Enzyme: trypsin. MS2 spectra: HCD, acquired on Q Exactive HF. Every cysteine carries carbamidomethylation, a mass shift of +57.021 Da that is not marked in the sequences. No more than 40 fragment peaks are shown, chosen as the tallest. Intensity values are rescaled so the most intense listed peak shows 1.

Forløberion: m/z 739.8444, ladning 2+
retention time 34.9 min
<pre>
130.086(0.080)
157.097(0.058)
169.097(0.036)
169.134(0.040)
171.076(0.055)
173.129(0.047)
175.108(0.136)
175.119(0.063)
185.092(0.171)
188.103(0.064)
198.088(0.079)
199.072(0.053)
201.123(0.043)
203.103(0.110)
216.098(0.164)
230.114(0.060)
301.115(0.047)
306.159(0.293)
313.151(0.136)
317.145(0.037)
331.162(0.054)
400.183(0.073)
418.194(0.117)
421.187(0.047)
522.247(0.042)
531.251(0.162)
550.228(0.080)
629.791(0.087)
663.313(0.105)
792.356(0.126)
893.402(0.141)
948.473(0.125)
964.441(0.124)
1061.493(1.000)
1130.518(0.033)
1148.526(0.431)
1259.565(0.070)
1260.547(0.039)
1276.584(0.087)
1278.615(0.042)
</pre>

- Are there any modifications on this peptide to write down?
  No, there is none to report.

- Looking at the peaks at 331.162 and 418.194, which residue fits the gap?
  The interval measures 87.032 and matches serine (S), residue mass 87.032.

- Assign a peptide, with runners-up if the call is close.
  1. TTQSPATEIEDMR (prob. 0.99)

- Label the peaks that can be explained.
  169.097 int. PA
175.108 a2
175.119 y1
185.092 b2-18
188.103 int. QS-28
198.088 int. QS-18
203.103 b2
216.098 int. QS
230.114 int. TQ
306.159 y2
313.151 b3-18
317.145 int. TQS
331.162 b3
400.183 b4-18
418.194 b4
421.187 y3
522.247 y9-18(2+)
531.251 y9(2+)
550.228 y4
629.791 y11-18(2+)
663.313 y5
792.356 y6
893.402 y7
964.441 y8
1061.493 y9
1130.518 y10-18
1148.526 y10
1259.565 y11-17
1276.584 y11

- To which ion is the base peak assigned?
  The ion at m/z 1061.493 is y9, corresponding to the last 9 residues (PATEIEDMR), charge 1+.

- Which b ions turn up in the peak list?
  b2, b3 and b4.

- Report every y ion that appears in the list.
  y1, y2, y3, y4, y5, y6, y7, y8, y9, y10 and y11.

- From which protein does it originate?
  Sll1528 protein (sll1528, P74358), residues 836 to 848.